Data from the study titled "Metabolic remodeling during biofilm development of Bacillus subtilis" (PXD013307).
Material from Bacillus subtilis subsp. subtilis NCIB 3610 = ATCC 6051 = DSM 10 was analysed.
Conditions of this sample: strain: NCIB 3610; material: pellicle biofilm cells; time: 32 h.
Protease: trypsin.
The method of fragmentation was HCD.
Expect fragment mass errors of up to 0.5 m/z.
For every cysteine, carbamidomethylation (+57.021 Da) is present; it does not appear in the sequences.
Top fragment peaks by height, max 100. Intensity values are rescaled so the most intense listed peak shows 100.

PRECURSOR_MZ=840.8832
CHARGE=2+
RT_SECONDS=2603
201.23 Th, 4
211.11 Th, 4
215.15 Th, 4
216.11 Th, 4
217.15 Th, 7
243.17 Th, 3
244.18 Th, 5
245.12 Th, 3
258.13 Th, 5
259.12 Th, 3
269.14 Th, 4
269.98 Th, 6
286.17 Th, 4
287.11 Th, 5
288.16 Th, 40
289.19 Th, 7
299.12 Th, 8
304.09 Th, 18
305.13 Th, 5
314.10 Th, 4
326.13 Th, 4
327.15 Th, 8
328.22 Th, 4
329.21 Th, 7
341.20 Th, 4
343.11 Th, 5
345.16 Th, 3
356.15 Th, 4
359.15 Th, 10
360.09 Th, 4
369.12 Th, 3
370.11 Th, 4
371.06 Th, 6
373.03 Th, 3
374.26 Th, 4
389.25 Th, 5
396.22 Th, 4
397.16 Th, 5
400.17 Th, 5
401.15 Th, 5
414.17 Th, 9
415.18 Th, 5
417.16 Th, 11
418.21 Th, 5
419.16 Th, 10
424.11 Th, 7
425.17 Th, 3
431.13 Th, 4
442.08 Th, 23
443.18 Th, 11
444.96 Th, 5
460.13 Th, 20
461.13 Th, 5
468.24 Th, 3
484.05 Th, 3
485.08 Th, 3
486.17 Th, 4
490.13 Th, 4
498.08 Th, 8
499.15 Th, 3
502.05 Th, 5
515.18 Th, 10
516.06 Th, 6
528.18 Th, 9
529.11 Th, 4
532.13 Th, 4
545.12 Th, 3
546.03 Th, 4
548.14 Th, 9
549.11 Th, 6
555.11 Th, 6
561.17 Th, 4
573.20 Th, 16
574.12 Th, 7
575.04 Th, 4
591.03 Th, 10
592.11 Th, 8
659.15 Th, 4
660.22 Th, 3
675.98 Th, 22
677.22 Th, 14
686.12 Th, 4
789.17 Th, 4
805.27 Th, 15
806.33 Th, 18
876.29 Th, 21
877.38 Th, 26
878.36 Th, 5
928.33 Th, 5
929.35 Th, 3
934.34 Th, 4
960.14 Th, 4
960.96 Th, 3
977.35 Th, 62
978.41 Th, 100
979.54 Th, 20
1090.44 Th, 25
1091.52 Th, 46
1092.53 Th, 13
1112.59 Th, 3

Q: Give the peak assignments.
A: y2 +ER 304.09, y3 +L 417.16, y4 +M 548.14, y8 977.35, y9 +I 1090.44, b3 +TAD 288.16, b4 +G 345.16, b5 +D 460.13, b6 +M 591.03, b3-H2O 269.98, b5-H2O 442.08, b6-H2O 573.20, b7-H2O 686.12, y6 or b8 805.27, y7 or b9 876.29, b5+i 461.13

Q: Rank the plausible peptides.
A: TADGDMITAEQMLER (0.99)